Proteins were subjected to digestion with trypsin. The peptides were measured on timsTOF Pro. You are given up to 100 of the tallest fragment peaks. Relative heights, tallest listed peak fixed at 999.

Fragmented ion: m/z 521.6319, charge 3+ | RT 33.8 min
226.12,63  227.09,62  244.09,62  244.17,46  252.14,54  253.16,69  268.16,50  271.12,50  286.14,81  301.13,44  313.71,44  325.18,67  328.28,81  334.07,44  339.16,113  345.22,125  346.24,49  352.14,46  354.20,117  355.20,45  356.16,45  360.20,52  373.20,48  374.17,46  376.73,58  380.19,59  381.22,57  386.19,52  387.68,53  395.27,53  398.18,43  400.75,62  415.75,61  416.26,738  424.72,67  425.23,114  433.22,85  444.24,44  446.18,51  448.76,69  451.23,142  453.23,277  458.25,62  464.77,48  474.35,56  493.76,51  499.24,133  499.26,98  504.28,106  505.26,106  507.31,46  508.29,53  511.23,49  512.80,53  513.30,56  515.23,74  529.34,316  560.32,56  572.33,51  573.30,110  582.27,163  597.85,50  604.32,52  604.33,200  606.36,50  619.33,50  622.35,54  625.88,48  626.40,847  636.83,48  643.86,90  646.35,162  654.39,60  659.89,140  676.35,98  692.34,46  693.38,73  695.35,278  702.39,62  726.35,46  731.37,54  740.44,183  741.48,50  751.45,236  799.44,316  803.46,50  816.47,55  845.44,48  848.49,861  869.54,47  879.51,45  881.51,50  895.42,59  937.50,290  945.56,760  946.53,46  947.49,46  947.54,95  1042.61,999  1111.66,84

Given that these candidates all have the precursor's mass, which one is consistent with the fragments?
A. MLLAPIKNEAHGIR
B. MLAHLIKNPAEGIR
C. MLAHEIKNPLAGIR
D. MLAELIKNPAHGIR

Which one? C, MLAHEIKNPLAGIR. Matched b and y ions: 3 for A, 3 for B, 11 for C and 2 for D.

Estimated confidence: 0.99
Annotated peaks:
  313.71 y6(2+)
  345.22 y3
  380.19 internal-HEI
  416.26 y4
  425.23 a4
  451.23 internal-LAHE
  453.23 b4
  508.29 internal-HEIK
  529.34 y5
  582.27 b5
  626.40 y6
  659.89 y12(2+)
  695.35 b6
  740.44 y7
  937.50 b8